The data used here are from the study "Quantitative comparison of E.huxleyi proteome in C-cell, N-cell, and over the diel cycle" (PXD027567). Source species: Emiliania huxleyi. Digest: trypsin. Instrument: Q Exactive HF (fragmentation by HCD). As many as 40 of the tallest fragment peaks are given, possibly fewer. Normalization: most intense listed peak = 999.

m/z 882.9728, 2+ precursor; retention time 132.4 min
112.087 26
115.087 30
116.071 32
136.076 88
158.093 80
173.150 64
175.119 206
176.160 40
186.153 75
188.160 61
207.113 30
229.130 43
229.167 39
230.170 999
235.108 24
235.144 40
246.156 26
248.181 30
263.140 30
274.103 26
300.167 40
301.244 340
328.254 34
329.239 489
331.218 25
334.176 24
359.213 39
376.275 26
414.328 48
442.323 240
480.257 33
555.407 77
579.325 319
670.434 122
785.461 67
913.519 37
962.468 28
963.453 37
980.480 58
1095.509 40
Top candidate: [+229.1629]-VILDDQTGDVYAAR
Conf.: 0.99
Precursor error: +3.0 ppm; Share of listed intensity explained: 88%; Bonds covered: 10 of 13; Cleavage: one end was not made by the enzyme; Order not shown by the fragments: T7-D9, Y11-A12
Fragment matches: 175.119 [y1]; 246.156 [y2]; 480.257 [y4]; 579.325 [y5]; 980.480 [y9]; 1095.509 [y10]; 329.239 [b1]; 442.323 [b2]; 555.407 [b3]; 670.434 [b4]; 785.461 [b5]; 913.519 [b6]; 158.093 [y1-NH3]; 229.130 [y2-NH3]; 300.167 [y3-NH3]; 962.468 [y9-H2O]; 963.453 [y9-NH3]; 301.244 [a1]; 414.328 [a2]; 207.113 [internal YA-CO]; 235.108 [internal YA]; 235.144 [internal VY-CO]; 263.140 [internal VY]; 274.103 [internal TGD]; 334.176 [internal VYA]; 112.087 [R-NH3 immonium]; 136.076 [Y immonium]; 230.170 [tag ion]